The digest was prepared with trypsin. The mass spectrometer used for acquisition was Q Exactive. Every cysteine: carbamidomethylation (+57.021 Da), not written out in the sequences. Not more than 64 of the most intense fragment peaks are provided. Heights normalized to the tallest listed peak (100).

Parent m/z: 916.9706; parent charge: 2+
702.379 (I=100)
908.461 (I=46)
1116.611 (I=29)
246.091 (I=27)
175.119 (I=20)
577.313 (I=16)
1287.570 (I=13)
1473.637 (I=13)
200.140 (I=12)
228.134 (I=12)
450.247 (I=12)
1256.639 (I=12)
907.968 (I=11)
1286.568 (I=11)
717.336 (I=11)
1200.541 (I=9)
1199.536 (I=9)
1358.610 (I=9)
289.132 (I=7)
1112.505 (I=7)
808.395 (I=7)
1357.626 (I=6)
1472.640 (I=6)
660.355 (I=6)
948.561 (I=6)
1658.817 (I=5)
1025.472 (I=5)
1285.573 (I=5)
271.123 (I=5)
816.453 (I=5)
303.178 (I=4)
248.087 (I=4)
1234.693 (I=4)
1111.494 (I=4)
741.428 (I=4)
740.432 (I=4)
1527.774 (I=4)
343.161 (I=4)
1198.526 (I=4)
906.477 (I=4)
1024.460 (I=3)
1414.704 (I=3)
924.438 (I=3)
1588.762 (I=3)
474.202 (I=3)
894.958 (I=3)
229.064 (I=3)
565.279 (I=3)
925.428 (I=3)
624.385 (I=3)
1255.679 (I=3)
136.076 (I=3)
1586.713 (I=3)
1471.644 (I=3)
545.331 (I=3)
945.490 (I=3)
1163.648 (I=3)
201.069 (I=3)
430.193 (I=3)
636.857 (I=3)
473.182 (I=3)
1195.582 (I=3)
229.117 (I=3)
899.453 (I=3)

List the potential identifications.
NLSDMRPISIETGIMR
Est. probability: 0.99
Other possibilities: -

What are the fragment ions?
mz,ion
175.12,y(1)
200.14,a(2)
228.13,b(2)
289.13,y(2)-NH3
430.19,b(4)
577.31,y(5)
636.86,y(11)^2
702.38,y(12)^2
717.34,b(6)
906.48,y(8)
907.97,prec-H2O^2
908.46,prec-NH3^2
1116.61,y(10)
1255.68,y(11)-NH3
1256.64,b(11)
1414.70,b(13)
1527.77,b(14)
1658.82,b(15)
Probable second peptide in the scan: MNIDASSSTDSGVDFGAR, charge 2, m/z 915.40; its peaks: b(2) 246.09, y(3) 303.18, y(4) 450.25, b(4) 474.20, y(8) 808.40, y(13) 1285.57